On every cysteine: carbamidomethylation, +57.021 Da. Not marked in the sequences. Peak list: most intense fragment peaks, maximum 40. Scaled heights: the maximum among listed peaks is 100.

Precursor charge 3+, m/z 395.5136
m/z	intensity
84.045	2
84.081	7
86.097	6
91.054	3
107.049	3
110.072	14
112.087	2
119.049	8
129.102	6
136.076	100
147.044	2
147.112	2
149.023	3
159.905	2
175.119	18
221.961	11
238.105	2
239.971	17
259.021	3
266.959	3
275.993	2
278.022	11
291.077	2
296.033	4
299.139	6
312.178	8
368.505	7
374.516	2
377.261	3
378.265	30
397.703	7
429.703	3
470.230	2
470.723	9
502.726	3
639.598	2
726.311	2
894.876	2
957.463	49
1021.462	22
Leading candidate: YYRENM[Oxidation]HR
Est. probability: 0.99
PTMs: oxidation on M6
Calculated mass: 1183.5193 Da
Matched intensity: 60%
Bond coverage: 4 of 7
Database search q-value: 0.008
Source protein: Major prion protein (PRNP, P04156)
Location: 149-156
Protein's organism: Homo sapiens
Fragment matches: 136.076 [imm(Y)], 957.463 [y7-CH4SO], 1021.462 [y7], 175.119 [y1], 110.072 [imm(H)], 312.178 [y2], 397.703 [y6-CH4SO²⁺], 299.139 [a2], 429.703 [y6²⁺], 502.726 [y7-NH3²⁺], 112.087 [imm(R-NH3)], 84.045 [imm(E-H2O)]

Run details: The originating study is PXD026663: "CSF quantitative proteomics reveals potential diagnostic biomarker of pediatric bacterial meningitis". This one is from Homo sapiens. Sample conditions: material: cerebrospinal fluid. Proteolysis: trypsin. The instrument used was Q Exactive. Processing: isotope clusters collapsed and converted to charge 1; other peaks left as measured.